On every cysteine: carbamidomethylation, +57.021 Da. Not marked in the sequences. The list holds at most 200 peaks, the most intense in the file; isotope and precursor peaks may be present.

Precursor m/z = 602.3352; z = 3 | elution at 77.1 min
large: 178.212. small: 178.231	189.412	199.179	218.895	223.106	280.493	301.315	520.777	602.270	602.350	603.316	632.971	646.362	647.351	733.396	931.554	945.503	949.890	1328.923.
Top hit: LLNYLLDNLSGTAK[+114.0429]R [60%]
Fragment annotation:
a2	199.179
y5	646.362
y6	733.396

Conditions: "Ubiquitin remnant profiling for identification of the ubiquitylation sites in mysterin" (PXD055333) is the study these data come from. Species of origin: Homo sapiens. Recorded for this sample: strain: HEK293T; material: cells; genotype: mysterin wild type overexpression; extract: K-ε-GG ubiquitin remnant peptide enrichment. Digestion enzyme: trypsin. Fragment spectra were generated by HCD and measured on Orbitrap Fusion Lumos.